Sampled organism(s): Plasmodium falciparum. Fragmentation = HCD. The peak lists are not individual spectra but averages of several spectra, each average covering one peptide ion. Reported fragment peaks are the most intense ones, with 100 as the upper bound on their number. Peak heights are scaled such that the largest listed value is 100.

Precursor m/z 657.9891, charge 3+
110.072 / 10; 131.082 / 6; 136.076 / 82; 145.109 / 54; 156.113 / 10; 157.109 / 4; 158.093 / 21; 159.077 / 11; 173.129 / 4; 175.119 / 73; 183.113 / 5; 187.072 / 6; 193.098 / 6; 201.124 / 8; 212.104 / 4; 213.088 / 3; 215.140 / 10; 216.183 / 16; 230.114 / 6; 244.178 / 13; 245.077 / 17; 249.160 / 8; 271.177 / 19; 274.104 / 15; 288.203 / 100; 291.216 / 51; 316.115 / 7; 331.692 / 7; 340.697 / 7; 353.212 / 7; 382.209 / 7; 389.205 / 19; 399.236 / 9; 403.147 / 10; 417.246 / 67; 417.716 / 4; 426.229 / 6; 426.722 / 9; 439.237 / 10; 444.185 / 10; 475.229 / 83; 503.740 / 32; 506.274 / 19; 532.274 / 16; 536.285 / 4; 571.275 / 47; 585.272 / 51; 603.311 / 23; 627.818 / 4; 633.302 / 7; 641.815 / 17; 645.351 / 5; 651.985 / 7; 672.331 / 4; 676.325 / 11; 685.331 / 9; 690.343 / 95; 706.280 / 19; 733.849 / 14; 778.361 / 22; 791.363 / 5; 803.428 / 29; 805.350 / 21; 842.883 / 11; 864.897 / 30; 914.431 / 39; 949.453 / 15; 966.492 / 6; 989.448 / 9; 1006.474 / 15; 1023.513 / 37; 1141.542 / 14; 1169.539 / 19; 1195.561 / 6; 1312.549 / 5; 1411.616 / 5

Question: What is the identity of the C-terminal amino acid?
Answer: Arginine, written R.

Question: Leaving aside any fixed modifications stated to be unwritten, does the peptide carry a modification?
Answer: Reportable modification: yes; an iTRAQ 4-plex tag on the N-terminus.

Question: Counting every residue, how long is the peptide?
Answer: Residue count: 16.

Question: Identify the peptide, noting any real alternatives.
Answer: [+144.1021]-VFDRDGDGYISADELR, confident, 99%

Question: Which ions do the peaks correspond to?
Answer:
* 131.082 = int(SA-CO)
* 136.076 = Imm-Y
* 145.109 = intact tag
* 157.109 = y1-H2O
* 158.093 = y1-NH3
* 159.077 = int(SA)
* 173.129 = int(IS-CO)
* 175.119 = y1
* 183.113 = int(IS-H2O)
* 187.072 = int(AD)
* 201.124 = int(IS)
* 216.183 = a1
* 244.178 = b1
* 245.077 = int(DE)
* 271.177 = y2-NH3
* 274.104 = int(SAD)
* 288.203 = y2
* 316.115 = int(ADE)
* 331.692 = b4++
* 389.205 = b5++
* 399.236 = y3-H2O
* 403.147 = int(SADE)
* 417.246 = y3
* 417.716 = b6++
* 444.185 = int(DRDG)
* 475.229 = b7++
* 503.740 = b8++
* 506.274 = b3
* 532.274 = y4
* 585.272 = b9++
* 603.311 = y5
* 633.302 = b10-NH3++
* 641.815 = b10++
* 645.351 = b4-NH3
* 651.985 = prec-H2O+++
* 672.331 = y6-H2O
* 676.325 = b11-H2O++
* 685.331 = b11++
* 690.343 = y6
* 733.849 = y13++
* 778.361 = b13++
* 791.363 = y14++
* 803.428 = y7
* 842.883 = b14++
* 864.897 = y15++
* 949.453 = b7
* 966.492 = y8
* 989.448 = b8-NH3
* 1006.474 = b8
* 1023.513 = y9
* 1141.542 = a9
* 1169.539 = b9
* 1195.561 = y11

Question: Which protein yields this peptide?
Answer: Calmodulin (CAM, P62203), residues 92 to 107.

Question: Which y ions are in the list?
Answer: y1, y2, y3, y4, y5, y6, y7, y8, y9, y11, y13, y14 and y15.

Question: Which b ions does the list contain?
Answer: b1, b3, b4, b5, b6, b7, b8, b9, b10, b11, b13 and b14.